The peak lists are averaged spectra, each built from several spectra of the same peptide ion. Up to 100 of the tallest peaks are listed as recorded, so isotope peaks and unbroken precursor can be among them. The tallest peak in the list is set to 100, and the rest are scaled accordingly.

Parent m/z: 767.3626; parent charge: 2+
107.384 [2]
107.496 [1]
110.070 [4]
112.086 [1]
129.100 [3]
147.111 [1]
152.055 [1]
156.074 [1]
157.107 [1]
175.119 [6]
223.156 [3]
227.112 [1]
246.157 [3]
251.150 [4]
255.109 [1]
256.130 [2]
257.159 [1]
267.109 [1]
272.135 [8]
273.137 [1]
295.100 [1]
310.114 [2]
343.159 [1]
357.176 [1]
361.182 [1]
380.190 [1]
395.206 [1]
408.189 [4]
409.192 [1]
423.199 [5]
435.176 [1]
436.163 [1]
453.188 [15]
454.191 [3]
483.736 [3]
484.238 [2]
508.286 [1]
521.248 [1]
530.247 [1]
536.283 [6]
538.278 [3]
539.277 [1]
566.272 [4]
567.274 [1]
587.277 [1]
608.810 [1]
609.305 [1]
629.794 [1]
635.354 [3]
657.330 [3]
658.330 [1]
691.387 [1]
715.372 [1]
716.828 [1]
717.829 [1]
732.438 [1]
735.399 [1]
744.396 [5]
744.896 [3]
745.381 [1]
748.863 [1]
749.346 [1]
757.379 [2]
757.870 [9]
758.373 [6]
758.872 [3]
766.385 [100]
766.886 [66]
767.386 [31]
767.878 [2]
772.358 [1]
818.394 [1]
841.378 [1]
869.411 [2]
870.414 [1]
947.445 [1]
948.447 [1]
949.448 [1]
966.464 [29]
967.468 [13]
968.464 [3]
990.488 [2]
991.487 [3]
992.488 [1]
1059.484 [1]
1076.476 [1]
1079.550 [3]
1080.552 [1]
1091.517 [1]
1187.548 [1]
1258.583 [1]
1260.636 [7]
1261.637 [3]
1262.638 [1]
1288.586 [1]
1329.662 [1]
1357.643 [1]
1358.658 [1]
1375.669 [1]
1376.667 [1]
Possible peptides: {"VN[Deamidated]EVNFDKPEN[Deamidated]AR": 0.70, "VNEVN[Deamidated]FDKPEN[Deamidated]AR": 0.20}
The doubt is over which residue is modified.
Protein's organism: Escherichia coli
Annotated peaks, assuming the first: 175.119 -> y1 +R, 246.157 -> y2 +A, 361.182 -> y3 +N[Deamidated], 587.277 -> y5 +PE, 715.372 -> y6 +K, 1091.517 -> y9 +NFD, 717.829 -> y12++ +N[Deamidated]EV, 947.445 -> b8, 1288.586 -> b11 +PEN[Deamidated], 157.107 -> y1-H2O, 112.086 -> immonium R-NH3, 948.447 -> b8 13C

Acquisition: The sample originates from Escherichia coli. Method used for fragmentation: HCD.